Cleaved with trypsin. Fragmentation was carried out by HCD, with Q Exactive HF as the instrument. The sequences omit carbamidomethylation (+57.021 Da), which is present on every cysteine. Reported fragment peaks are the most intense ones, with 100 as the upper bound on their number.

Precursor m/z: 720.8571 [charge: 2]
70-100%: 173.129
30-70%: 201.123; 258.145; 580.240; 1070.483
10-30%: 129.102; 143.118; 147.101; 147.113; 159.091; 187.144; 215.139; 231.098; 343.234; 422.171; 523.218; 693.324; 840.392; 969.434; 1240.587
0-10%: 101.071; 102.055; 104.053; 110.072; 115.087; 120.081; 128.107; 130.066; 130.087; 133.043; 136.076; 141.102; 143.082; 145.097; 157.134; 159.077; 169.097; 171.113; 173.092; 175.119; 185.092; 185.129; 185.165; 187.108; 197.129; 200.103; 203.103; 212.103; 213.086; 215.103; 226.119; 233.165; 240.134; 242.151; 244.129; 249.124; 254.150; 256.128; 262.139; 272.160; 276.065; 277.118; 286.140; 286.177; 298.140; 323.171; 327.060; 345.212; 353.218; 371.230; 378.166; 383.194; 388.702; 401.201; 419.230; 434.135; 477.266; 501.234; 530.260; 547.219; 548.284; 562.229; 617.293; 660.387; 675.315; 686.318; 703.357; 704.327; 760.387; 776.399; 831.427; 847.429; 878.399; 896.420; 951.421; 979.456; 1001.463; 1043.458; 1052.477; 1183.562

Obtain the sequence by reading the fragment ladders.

From precursor m/z 720.8571 and charge 2+, the neutral mass comes to 1439.700 Da.

For the y series, read from the C-terminus and start from water plus a proton (19.018):
y1 147.113: +128.095 = K
y2 262.139: +115.026 = D
y3 422.171: +160.032 = C(+57.02)
y4 523.218: +101.047 = T
y5 580.240: +57.022 = G
y6 693.324: +113.084 = L/I
y7 840.392: +147.068 = F
y8 969.434: +129.042 = E
y9 1070.483: +101.049 = T
y10 1183.562: +113.079 = L/I
y11 1240.587: +57.025 = G
Remainder from the last y ion to MH+: 200.12 = a gap that may be L/I + S, or T + V (this step gives no order)

Start at 1.007 (a proton) and follow the b series from the N-terminus:
b2 201.123: +200.116 = a gap that may be L/I + S, or T + V (this step gives no order)
b3 258.145: +57.022 = G
b4 371.230: +113.085 = L/I

Combined: <200.116>GLTEFLGTCDK. These steps give only the mass of each gap. Mass does not tell L from I, so L stands for either.

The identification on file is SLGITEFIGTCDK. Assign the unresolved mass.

- SL: calculated 200.116, observed 200.116
The peptide's calculated mass is 1439.697 Da.

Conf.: 0.99
Peaks accounted for:
- imm(E), 102.055
- imm(F), 120.081
- y_1-H2O, 129.102
- y_1-NH3, 130.087
- imm(C(cam)), 133.043
- LG-CO internal, 143.118
- y_1, 147.113
- GT internal, 159.077
- LG internal, 171.113
- a_2, 173.129
- IT-CO internal, 187.144
- IT-H2O internal, 197.129
- b_2, 201.123
- TE-CO internal, 203.103
- TE-H2O internal, 213.086
- IT internal, 215.139
- TE internal, 231.098
- b_3-H2O, 240.134
- y_2-H2O, 244.129
- EF-CO internal, 249.124
- GIT-H2O internal, 254.150
- b_3, 258.145
- y_2, 262.139
- GIT internal, 272.160
- CD internal, 276.065
- EF internal, 277.118
- a_4, 343.234
- b_4-H2O, 353.218
- b_4, 371.230
- TEF internal, 378.166
- GITE internal, 401.201
- FIGT internal, 419.230
- y_3, 422.171
- GTCD internal, 434.135
- y_4, 523.218
- y_5-H2O, 562.229
- y_5, 580.240
- y_6-H2O, 675.315
- y_6, 693.324
- y_7, 840.392
- y_8-H2O, 951.421
- y_8, 969.434
- y_9-H2O, 1052.477
- y_9, 1070.483
- y_10, 1183.562
- y_11, 1240.587